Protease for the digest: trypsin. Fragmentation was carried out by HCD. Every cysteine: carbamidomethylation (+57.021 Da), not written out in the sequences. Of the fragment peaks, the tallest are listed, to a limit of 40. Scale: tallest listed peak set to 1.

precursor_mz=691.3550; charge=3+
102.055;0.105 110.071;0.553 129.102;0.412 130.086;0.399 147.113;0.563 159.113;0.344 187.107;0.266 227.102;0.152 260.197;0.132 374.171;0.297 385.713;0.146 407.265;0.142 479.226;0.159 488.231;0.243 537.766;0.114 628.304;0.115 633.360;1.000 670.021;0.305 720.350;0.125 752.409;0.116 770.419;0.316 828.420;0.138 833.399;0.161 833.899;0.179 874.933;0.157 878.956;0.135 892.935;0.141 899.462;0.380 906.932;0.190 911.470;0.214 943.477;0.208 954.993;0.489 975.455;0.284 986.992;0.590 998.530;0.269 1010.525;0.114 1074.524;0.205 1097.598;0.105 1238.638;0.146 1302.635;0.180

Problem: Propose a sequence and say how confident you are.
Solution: VSEARPSTM[Oxidation]VVEHPEFLK
Reliability: 99%

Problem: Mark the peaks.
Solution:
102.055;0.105 [immonium E] 110.071;0.553 [immonium H] 129.102;0.412 [y1-H2O] 130.086;0.399 [y1-NH3] 147.113;0.563 [y1] 159.113;0.344 [a2] 187.107;0.266 [b2] 227.102;0.152 [internal PE] 260.197;0.132 [y2] 374.171;0.297 [internal PEF] 385.713;0.146 [y6²⁺] 407.265;0.142 [y3] 479.226;0.159 [b9-H2O²⁺] 488.231;0.243 [b9²⁺] 537.766;0.114 [b10²⁺] 628.304;0.115 [none] 633.360;1.000 [y5] 670.021;0.305 [prec-CH4SO³⁺] 720.350;0.125 [b13²⁺] 752.409;0.116 [y6-H2O] 770.419;0.316 [y6] 828.420;0.138 [b8] 833.399;0.161 [b15²⁺] 833.899;0.179 [b15²⁺ iso1] 874.933;0.157 [none] 878.956;0.135 [y15²⁺] 892.935;0.141 [none] 899.462;0.380 [y7] 906.932;0.190 [b16²⁺] 911.470;0.214 [none] 943.477;0.208 [y16²⁺] 954.993;0.489 [y17-CH4SO²⁺] 975.455;0.284 [b9] 986.992;0.590 [y17²⁺] 998.530;0.269 [y8] 1010.525;0.114 [b10-CH4SO] 1074.524;0.205 [b10] 1097.598;0.105 [y9] 1238.638;0.146 [b12-CH4SO] 1302.635;0.180 [b12]

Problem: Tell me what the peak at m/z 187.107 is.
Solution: At m/z 187.107: b2, corresponding to the first 2 residues (VS), charge 1+.

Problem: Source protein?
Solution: Gelsolin (Gsn, P13020), residues 42 to 59.

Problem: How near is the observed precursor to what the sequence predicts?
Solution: The m/z calculates to 691.3542, so the error is +1.1 ppm.